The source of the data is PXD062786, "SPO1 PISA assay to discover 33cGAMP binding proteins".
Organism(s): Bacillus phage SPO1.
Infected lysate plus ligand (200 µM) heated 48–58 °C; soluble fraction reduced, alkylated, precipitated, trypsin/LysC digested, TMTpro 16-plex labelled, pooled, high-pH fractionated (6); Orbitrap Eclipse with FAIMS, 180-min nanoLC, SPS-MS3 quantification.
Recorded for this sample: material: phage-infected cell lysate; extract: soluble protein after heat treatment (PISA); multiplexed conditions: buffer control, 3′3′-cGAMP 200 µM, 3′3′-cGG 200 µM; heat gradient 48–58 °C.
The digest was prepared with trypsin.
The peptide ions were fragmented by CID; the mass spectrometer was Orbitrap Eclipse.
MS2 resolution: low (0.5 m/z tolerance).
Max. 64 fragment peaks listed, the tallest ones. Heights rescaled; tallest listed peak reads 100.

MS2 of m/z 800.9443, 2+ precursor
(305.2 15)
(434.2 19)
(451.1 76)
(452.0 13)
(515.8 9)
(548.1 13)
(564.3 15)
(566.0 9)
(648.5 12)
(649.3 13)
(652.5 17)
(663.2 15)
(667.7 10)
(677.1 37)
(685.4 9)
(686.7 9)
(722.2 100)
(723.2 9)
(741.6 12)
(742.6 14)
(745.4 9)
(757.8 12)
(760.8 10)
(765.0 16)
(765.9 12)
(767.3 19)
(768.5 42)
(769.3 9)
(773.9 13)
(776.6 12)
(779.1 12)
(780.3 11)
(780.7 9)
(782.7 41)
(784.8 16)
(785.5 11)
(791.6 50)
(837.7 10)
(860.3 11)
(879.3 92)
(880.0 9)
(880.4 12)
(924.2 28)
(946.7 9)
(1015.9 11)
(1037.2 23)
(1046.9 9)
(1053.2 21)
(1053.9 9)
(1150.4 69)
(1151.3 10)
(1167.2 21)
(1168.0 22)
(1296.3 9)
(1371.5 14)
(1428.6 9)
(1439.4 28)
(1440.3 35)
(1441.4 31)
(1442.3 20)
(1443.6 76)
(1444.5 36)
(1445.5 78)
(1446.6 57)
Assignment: [TMTpro]-EGWSDSAIK[TMTpro] [high]
Formula: C59[13C]14H115N13[15N]4O22; Error: -0.8 ppm; Matched intensity: 37%; Measured neutral mass: 1599.874 Da; Order taken from the database: E1-W3, S4-D5, S6-A7
Explained peaks: 451.1: y1, 564.3: y2, 722.2: y4, 924.2: y6, 677.1: b3, 879.3: b5, 1037.2: b7, 1150.4: b8, 649.3: a3, 434.2: b1 or y1-17, 791.6: precursor-18(2+), 452.0: y1 13C, 723.2: y4 13C, 1151.3: b8 13C